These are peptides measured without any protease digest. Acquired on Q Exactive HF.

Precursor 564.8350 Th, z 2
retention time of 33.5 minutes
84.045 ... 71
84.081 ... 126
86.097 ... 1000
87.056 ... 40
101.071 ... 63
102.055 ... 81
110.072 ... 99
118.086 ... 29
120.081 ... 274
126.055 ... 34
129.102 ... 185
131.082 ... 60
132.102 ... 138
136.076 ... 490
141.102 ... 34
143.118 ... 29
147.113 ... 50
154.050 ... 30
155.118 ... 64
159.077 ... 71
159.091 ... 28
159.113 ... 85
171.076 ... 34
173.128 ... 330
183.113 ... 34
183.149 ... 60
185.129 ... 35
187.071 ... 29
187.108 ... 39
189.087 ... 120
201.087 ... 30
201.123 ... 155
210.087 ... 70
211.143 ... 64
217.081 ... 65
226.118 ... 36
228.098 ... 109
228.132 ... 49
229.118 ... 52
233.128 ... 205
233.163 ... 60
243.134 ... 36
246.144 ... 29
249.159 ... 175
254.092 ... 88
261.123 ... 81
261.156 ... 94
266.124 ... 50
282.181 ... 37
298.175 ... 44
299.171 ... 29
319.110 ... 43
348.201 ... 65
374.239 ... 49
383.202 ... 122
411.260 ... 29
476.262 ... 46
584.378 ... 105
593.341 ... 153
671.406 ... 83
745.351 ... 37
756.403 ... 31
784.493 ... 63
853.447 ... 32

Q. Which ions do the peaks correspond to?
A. [(147.113, "y1"), (261.156, "y2"), (374.239, "y3"), (584.378, "y5"), (671.406, "y6"), (784.493, "y7"), (159.077, "b2"), (129.102, "y1-18"), (228.098, "b3-18"), (131.082, "a2"), (298.175, "internal-LSP"), (411.260, "internal-LSPL"), (84.081, "imm. K-17"), (86.097, "imm. L/I"), (87.056, "imm. N")]

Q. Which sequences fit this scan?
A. ASSVLSPLLNK [0.99]

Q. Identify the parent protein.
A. Epidermal growth factor receptor kinase substrate 8 (EPS8, Q12929), residues 378 to 388.

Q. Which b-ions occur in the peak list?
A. b2.